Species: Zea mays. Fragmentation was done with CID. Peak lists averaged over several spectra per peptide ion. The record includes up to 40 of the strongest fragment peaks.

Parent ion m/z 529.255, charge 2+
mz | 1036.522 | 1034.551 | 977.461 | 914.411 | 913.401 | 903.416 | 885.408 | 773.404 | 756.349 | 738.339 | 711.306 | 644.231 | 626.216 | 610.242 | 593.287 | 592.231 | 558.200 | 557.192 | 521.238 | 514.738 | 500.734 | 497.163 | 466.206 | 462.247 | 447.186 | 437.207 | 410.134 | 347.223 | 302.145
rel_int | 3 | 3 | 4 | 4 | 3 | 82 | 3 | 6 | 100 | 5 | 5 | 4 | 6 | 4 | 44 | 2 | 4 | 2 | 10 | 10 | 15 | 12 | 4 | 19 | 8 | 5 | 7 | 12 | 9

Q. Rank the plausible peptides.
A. {"GPFYMDSLK": "99%"}

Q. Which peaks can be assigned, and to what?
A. 756.349 y6 | 903.416 y7 | 593.287 y5 | 462.247 y4 | 500.734 y8++ | 347.223 y3 | 497.163 internal YMDS | 302.145 b3 | 447.186 internal MDSL | 410.134 internal YMD | 738.339 y6-H2O | 885.408 y7-H2O | 557.192 internal FYMD

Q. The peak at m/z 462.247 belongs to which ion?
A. m/z 462.247 is y4: the last 4 residues (DSLK), charge 1+.

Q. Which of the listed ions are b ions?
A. b3.

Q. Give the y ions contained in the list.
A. y3, y4, y5, y6, y7 and y8.